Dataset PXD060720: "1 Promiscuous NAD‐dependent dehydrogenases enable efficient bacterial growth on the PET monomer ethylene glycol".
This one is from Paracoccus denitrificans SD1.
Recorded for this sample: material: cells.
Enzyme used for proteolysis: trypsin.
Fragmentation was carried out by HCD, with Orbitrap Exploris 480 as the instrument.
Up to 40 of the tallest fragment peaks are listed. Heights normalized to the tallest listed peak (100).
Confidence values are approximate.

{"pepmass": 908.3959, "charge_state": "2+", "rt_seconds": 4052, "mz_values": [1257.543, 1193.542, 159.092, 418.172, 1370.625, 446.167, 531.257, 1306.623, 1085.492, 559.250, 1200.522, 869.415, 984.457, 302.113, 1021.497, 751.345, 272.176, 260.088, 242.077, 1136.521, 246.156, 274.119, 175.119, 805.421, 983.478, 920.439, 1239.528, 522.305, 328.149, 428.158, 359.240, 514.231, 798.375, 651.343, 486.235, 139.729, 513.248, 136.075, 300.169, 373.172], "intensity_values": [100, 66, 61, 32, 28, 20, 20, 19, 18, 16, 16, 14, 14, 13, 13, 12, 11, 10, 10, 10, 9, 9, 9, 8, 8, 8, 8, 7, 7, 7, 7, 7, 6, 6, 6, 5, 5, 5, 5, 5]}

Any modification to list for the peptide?
Yes. The peptide carries the following: oxidation on M11.

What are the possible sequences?
* GSDWLGDTDAM[+15.9949]EYLAR (firm, 99%)

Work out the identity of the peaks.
{"136.075": "imm(Y)", "159.092": "imm(W)", "175.119": "y_1", "242.077": "b_3-H2O", "246.156": "y_2", "260.088": "b_3", "272.176": "internal-WL-CO", "274.119": "internal-DW-CO", "300.169": "internal-WL", "302.113": "internal-DW", "359.240": "y_3", "418.172": "a_4", "428.158": "b_4-H2O", "446.167": "b_4", "522.305": "y_4", "531.257": "a_5", "559.250": "b_5", "651.343": "y_5", "798.375": "y_6", "805.421": "y_7-CH4SO", "869.415": "y_7", "1021.497": "y_9-CH4SO", "1085.492": "y_9", "1136.521": "y_10-CH4SO", "1193.542": "y_11-CH4SO", "1200.522": "y_10", "1239.528": "y_11-H2O", "1257.543": "y_11", "1306.623": "y_12-CH4SO", "1370.625": "y_12"}